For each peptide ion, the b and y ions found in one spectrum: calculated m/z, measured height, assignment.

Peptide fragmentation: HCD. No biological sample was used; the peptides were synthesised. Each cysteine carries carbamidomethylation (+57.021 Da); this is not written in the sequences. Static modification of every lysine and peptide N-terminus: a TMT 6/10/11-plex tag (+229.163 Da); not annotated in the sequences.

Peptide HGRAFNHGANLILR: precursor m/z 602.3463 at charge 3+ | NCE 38
175.119; 999 y1
288.203; 70 y2
290.679; 110 b3²⁺
367.229; 100 b1
401.287; 60 y3
447.269; 100 y8²⁺
456.754; 130 b6²⁺
514.371; 40 y4
525.283; 100 b7²⁺
553.794; 120 b8²⁺
589.312; 140 b9²⁺
628.414; 100 y5
646.334; 959 b10²⁺
699.451; 120 y6
702.876; 480 b11²⁺
719.905; 120 y13²⁺
756.473; 519 y7
759.418; 140 b12²⁺
798.457; 50 b5
893.532; 110 y8
912.500; 60 b6
1007.574; 40 y9
1154.643; 40 y10
1225.680; 50 y11

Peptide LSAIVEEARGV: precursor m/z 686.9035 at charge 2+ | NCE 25
175.108; 50 y2
343.254; 360 b1
402.246; 999 y4
430.286; 110 b2
501.323; 90 b3
531.289; 270 y5
599.853; 669 b9²⁺
614.407; 160 b4
628.364; 110 b10²⁺
660.331; 100 y6
713.476; 120 b5
759.400; 100 y7
842.518; 230 b6
872.484; 70 y8
943.521; 70 y9
971.561; 549 b7
1030.553; 200 y10

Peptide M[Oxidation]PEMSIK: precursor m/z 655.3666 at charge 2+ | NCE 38
376.276; 959 y1
377.206; 639 b1
467.267; 80 y6²⁺
489.360; 300 y2
576.392; 470 y3
603.301; 50 b3
707.432; 400 y4
734.341; 20 b4
821.373; 30 b5
836.475; 100 y5
933.528; 999 y6

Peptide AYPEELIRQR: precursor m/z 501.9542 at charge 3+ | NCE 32
175.119; 929 y1
230.143; 50 y3²⁺
301.207; 200 b1
303.178; 150 y2
343.227; 500 y5²⁺
407.748; 589 y6²⁺
464.271; 999 b2
520.796; 270 y8²⁺
601.343; 230 b8²⁺
602.328; 300 y9²⁺
665.372; 300 b9²⁺
690.366; 699 b4
819.409; 709 b5
932.493; 220 b6
1040.585; 80 y8

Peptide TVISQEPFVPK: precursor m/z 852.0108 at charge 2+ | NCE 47
331.218; 999 b1
376.276; 280 y1
430.286; 799 b2
473.328; 879 y2
543.370; 380 b3
572.397; 50 y3
630.402; 220 b4
758.461; 140 b5
816.518; 20 y5
887.504; 130 b6
984.556; 20 b7

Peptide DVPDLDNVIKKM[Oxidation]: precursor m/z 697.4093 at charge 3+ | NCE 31
166.053; 40 y1
345.197; 639 b1
440.788; 80 y3²⁺
444.266; 879 b2
497.330; 150 y4²⁺
523.311; 120 y2
541.318; 20 b3
546.864; 90 y5²⁺
603.886; 999 y6²⁺
656.345; 729 b4
661.399; 250 y7²⁺
717.941; 470 y8²⁺
769.429; 60 b5
784.458; 180 b10²⁺
823.981; 260 y10²⁺
873.515; 80 y11²⁺
880.569; 60 y3
884.456; 470 b6
993.653; 50 y4
998.499; 70 b7
1097.568; 30 b8

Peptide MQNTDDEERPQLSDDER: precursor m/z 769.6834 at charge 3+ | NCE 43
175.119; 559 y1
304.162; 999 y2
361.211; 160 b1
419.188; 130 y3
489.269; 150 b2
534.215; 20 y4
558.276; 20 y9²⁺
603.312; 90 b3
621.247; 40 y5
622.797; 30 y10²⁺
674.804; 10 b9²⁺
687.318; 60 y11²⁺
704.360; 20 b4
734.332; 60 y6
744.832; 30 y12²⁺
787.359; 20 b11²⁺
802.345; 20 y13²⁺
819.387; 100 b5
934.414; 150 b6
944.931; 20 b14²⁺
959.443; 180 y8
1002.444; 30 b15²⁺
1063.456; 50 b7

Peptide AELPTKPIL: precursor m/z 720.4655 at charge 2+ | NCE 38
301.207; 270 b1
342.239; 70 y3
430.250; 999 b2
543.334; 699 b3
549.850; 839 b6²⁺
598.376; 80 b7²⁺
640.387; 50 b4
654.918; 270 b8²⁺
699.497; 110 y4
741.434; 130 b5
800.544; 50 y5
897.597; 460 y6
1010.681; 100 y7
1098.692; 30 b6
1139.724; 50 y8

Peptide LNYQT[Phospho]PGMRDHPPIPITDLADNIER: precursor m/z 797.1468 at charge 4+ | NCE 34
175.119; 140 y1
304.162; 40 y2
343.254; 60 b1
417.246; 30 y3
457.297; 70 b2
531.289; 360 y4
541.583; 210 b11³⁺
573.934; 170 b12³⁺
605.979; 30 y16³⁺
620.361; 70 b3
628.828; 340 y11²⁺
643.980; 340 b14³⁺
646.315; 170 y5
685.828; 30 b9²⁺
714.025; 50 b16³⁺
717.353; 390 y6
743.342; 130 b10²⁺
748.419; 80 b4
753.051; 70 y20³⁺
782.422; 370 y14²⁺
786.050; 90 b18³⁺
811.871; 999 b11²⁺
830.437; 400 y7
908.465; 40 y16²⁺
908.924; 30 b13²⁺
945.464; 260 y8
965.466; 170 b14²⁺
1046.511; 729 y9
1159.595; 160 y10
1256.648; 769 y11
1369.732; 40 y12
1466.785; 40 y13

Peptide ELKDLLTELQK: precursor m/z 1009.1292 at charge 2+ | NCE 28
359.213; 200 b1
376.276; 649 y1
472.297; 110 b2
504.334; 320 y2
617.418; 509 y3
700.924; 100 b8²⁺
746.461; 170 y4
757.466; 120 b9²⁺
773.484; 120 y9²⁺
821.495; 230 b10²⁺
829.555; 220 b3
830.026; 789 y10²⁺
847.509; 300 y5
944.582; 999 b4
960.593; 160 y6
1057.666; 140 b5
1073.677; 549 y7
1170.750; 150 b6
1188.704; 140 y8
1271.797; 70 b7
1400.840; 180 b8
1513.924; 60 b9

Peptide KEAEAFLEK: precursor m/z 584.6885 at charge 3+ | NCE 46
294.218; 90 b1²⁺
358.739; 490 b2²⁺
376.276; 460 y1
394.258; 260 b3²⁺
458.779; 999 b4²⁺
494.297; 490 b5²⁺
505.318; 380 y2
567.832; 150 b6²⁺
587.428; 120 b1
618.402; 230 y3
624.374; 20 b7²⁺
716.471; 130 b2
765.471; 100 y4
787.508; 80 b3
836.508; 80 y5
916.550; 230 b4
965.551; 20 y6
987.588; 130 b5
1036.588; 20 y7
1134.656; 40 b6
1165.630; 20 y8